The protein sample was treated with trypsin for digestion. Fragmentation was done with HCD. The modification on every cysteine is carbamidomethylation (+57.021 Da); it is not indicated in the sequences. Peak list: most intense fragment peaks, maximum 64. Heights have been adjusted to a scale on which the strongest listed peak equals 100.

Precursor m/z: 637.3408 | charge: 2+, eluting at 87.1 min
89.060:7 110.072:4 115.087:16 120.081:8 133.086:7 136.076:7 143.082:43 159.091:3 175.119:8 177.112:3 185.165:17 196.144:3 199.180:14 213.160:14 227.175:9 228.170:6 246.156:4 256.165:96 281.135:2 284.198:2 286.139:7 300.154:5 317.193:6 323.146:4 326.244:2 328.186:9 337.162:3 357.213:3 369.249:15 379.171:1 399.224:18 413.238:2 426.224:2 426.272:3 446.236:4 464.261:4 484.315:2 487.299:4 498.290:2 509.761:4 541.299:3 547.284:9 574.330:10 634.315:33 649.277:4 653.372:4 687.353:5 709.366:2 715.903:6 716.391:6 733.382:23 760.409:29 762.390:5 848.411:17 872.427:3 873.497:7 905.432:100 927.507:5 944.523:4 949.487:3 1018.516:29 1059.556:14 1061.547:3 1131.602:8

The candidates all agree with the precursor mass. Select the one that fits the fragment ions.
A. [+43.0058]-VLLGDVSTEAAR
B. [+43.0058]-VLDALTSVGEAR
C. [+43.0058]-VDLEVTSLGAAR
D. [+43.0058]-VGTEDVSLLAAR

Which one? A, [+43.0058]-VLLGDVSTEAAR.

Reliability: 0.99
Annotated peaks: y1 at 175.119 | y2 at 246.156 | y3 at 317.193 | y4 at 446.236 | y5 at 547.284 | y6 at 634.315 | y7 at 733.382 | y8 at 848.411 | y9 at 905.432 | y10 at 1018.516 | y10^2 at 509.761 | y11 at 1131.602 | b1 at 143.082 | b2 at 256.165 | b3 at 369.249 | b4 at 426.272 | b5 at 541.299 | a1 at 115.087 | a2 at 228.170 | int LL-CO at 199.180 | int LL at 227.175 | int LLG at 284.198 | int LGD at 286.139 | int LLGD at 399.224